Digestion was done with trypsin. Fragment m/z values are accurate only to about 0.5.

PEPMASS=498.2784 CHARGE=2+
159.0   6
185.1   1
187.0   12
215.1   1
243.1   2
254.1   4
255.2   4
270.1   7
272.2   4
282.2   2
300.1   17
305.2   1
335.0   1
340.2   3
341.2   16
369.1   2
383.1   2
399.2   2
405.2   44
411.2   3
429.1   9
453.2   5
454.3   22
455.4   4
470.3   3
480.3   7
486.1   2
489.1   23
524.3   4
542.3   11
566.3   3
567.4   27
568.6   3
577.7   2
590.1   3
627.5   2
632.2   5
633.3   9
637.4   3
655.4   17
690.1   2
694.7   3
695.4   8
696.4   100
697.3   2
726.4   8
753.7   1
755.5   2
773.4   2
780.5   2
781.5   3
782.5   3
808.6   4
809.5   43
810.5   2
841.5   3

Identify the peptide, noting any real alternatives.
DAIELIADK[Label:13C(6)15N(2)] (very strong)

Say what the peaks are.
270.1: y2 +DK[Label:13C(6)15N(2)], 341.2: y3 +A, 454.3: y4 +I, 567.4: y5 +L, 696.4: y6 +E, 809.5: y7 +I, 405.2: y7++, 187.0: b2 +DA, 300.1: b3 +I, 429.1: b4 +E, 542.3: b5 +L, 655.4: b6 +I, 726.4: b7 +A, 841.5: b8 +D, 282.2: b3-H2O, 411.2: b4-H2O, 524.3: b5-H2O, 637.4: b6-H2O, 159.0: a2, 272.2: a3, 489.1: p-H2O++, 455.4: y4 M+1, 568.6: y5 M+1, 697.3: y6 M+1, 810.5: y7 M+1

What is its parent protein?
Uncharacterized protein (NWMN_1746, A0A0H3KHB9), residues 93 to 101.

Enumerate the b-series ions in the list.
b2, b3, b4, b5, b6, b7 and b8.

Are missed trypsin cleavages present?
No site was missed.